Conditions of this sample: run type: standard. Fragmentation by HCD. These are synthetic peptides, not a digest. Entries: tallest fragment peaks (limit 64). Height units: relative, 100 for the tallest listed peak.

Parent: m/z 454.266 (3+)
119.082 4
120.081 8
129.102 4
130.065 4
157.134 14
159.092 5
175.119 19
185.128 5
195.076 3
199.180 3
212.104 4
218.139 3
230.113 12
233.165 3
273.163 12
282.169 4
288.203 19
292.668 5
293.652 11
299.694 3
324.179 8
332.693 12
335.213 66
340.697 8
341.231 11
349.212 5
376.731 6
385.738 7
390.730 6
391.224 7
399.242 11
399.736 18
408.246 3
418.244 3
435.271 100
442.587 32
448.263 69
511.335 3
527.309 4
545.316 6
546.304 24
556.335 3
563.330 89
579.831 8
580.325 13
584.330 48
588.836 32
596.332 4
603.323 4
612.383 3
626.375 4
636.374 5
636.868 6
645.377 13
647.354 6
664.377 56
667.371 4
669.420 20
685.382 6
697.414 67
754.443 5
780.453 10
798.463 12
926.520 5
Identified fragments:
ion	m/z
y1	175.119
y2	288.203
y3	435.271
y3(2+)	218.139
y4	563.330
y4(2+)	282.169
y5	664.377
y5(2+)	332.693
y9(2+)	588.836
y10(2+)	645.377
b2	185.128
b3	341.231
b4	527.309
b5	584.330
b5(2+)	292.668
b6	697.414
b6(2+)	349.212
b7	798.463
b7(2+)	399.736
b8	926.520
y3-NH3	418.244
y4-H2O	545.316
y4-NH3	546.304
y5-NH3	647.354
y5-NH3(2+)	324.179
y9-H2O(2+)	579.831
y9-NH3(2+)	580.325
y10-H2O(2+)	636.374
y10-NH3(2+)	636.868
b6-NH3(2+)	340.697
b7-H2O	780.453
b7-H2O(2+)	390.730
b7-NH3(2+)	391.224
a2	157.134
a5	556.335
a6	669.420
prec-H2O(3+)	448.263
internal TQ-H2O	212.104
internal TQ	230.113
imm F	120.081
imm W	159.092
Best candidate: ALRWGLTQFLR, 0.99
Mods: none
Bonds covered: 10 of 10
Observed mass: 1359.776 Da
Order not fixed by the main ion series: none